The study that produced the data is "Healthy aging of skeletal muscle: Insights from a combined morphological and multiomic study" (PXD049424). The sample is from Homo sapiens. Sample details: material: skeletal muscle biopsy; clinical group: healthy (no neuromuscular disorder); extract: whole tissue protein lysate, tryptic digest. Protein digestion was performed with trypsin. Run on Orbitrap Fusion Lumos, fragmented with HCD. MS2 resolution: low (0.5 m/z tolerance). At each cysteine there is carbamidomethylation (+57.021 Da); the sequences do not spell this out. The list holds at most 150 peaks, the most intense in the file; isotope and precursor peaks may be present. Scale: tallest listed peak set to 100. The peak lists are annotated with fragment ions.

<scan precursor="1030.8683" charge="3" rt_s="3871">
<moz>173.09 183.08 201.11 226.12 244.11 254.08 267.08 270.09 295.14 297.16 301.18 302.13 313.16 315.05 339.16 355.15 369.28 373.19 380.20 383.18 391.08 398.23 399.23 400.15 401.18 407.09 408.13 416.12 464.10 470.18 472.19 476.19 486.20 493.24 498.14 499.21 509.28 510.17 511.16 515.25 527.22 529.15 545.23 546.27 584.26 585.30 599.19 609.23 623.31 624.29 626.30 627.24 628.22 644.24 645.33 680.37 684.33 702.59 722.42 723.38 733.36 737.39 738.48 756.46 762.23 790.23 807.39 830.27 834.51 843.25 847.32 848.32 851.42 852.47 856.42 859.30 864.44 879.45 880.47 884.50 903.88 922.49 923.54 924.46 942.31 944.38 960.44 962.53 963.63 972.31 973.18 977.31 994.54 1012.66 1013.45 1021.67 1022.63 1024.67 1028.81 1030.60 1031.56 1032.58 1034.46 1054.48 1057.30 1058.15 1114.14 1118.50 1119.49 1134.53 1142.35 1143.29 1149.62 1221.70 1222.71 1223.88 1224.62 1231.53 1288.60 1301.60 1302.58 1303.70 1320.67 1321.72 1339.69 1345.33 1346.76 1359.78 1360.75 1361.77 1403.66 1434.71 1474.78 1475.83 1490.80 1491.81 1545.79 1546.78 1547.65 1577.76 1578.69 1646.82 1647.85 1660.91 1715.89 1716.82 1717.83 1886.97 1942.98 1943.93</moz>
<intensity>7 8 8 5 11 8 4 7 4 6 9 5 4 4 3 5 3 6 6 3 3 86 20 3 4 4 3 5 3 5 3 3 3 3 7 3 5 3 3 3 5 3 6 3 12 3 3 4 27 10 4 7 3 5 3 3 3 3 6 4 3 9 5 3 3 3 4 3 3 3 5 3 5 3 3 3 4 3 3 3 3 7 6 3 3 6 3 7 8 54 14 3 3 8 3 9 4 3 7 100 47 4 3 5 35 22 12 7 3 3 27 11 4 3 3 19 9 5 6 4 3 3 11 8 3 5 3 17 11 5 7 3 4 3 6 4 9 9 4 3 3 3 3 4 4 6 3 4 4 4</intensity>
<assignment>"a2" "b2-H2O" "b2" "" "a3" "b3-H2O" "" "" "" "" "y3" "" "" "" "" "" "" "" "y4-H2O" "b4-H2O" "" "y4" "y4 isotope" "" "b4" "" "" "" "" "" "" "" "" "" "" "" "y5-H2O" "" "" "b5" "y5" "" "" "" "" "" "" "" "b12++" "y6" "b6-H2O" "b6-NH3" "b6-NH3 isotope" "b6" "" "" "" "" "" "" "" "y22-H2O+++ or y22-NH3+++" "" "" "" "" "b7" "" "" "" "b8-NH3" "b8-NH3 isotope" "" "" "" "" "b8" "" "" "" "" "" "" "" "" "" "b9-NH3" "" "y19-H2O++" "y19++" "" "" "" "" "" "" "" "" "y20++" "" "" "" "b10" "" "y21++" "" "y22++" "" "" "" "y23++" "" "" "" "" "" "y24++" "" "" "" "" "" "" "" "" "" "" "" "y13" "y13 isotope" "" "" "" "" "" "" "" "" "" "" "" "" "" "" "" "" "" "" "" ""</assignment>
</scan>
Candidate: VTAENEYGIGLPAQTADPIKVAEVPQ(+0.98)PPGK
How sure: tentative, 40%
Lower-ranked matches: VTAENEYGIGLPAQ(+0.98)TADPIKVAEVPQPPGK, doubtful, 30%; VTAENEYGIGLPAQTADPIKVAEVPQPPGK at M+1, doubtful, 15%
Taxon: Homo sapiens | Neutral mass: 3089.583 Da